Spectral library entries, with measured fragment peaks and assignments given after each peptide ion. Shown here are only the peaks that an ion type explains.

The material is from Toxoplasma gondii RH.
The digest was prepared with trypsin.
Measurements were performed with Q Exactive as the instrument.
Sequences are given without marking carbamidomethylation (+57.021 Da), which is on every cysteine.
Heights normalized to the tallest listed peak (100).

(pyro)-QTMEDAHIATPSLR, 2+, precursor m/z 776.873
104.053:12 "M immonium"
110.071:29 "H immonium"
175.119:31 "y1"
344.127:18 "b3"
447.761:27 "y8²⁺"
472.287:60 "y4"
483.280:19 "y9²⁺"
573.335:36 "y5"
588.196:16 "b5"
644.371:100 "y6"
757.455:64 "y7"
767.869:24 "precursor-H2O²⁺"
768.298:18 "a7"
796.291:61 "b7"
894.512:31 "y8"
909.376:30 "b8"
980.412:18 "b9"
1063.452:12 "b10-H2O"
Assignment confidence: 99%

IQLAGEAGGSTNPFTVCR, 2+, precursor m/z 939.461
175.119:9 "y1"
185.128:4 "int LA"
187.071:6 "int GE"
214.155:5 "a2"
225.123:11 "b2-NH3"
242.150:100 "b2"
258.108:12 "int AGE"
313.186:10 "int QLA"
329.145:6 "int AGEA"
335.149:29 "y2"
355.234:43 "b3"
370.208:4 "int QLAG"
371.191:10 "int LAGE"
426.272:10 "b4"
434.218:12 "y3"
535.264:16 "y4"
612.336:8 "b6"
683.371:8 "b7"
779.385:54 "y6"
818.895:6 "y16²⁺"
893.425:16 "y7"
994.472:16 "y8"
1081.511:13 "y9"
1138.530:22 "y10"
1195.551:66 "y11"
1266.589:50 "y12"
1395.628:9 "y13"
1452.653:38 "y14"
1523.687:26 "y15"
1636.777:16 "y16"
Assignment confidence: 99%

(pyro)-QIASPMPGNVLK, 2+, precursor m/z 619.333
104.053:5 "M immonium"
129.102:3 "y1-H2O"
131.081:24 "int AS-CO"
141.066:6 "int AS-H2O"
147.113:5 "y1"
159.076:16 "int AS"
185.092:3 "int SP"
197.128:13 "a2"
201.105:20 "int PM-CO"
225.123:5 "b2"
229.101:15 "int PM"
260.196:4 "y2"
268.165:5 "a3"
269.124:8 "int PGN"
296.160:17 "b3"
314.195:4 "y6²⁺"
355.197:6 "a4"
365.181:18 "b4-H2O"
368.192:15 "int PGNV"
383.192:16 "b4"
428.241:10 "y8²⁺"
462.234:13 "b5-H2O"
471.759:3 "y9²⁺"
473.307:2 "y4"
480.244:3 "b5"
481.277:8 "int PGNVL"
530.330:3 "y5"
596.287:6 "int PMPGNV"
610.352:3 "y6-NH3"
627.381:100 "y6"
758.420:10 "y7"
855.474:53 "y8"
942.501:3 "y9"
Assignment confidence: 99%

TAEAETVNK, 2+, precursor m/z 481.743
102.055:9 "E immonium"
129.102:14 "y1-H2O"
145.097:100 "a2"
147.112:7 "y1"
155.081:3 "b2-H2O"
173.092:66 "b2"
183.077:2 "int AE-H2O"
201.087:11 "int AE"
244.129:5 "y2-NH3"
261.156:22 "y2"
284.124:3 "b3-H2O"
302.134:11 "b3"
360.224:8 "y3"
461.273:14 "y4"
590.313:11 "y5"
661.352:35 "y6"
772.383:11 "y7-H2O"
773.377:3 "y7-NH3"
790.393:55 "y7"
861.432:9 "y8"
Assignment confidence: 99%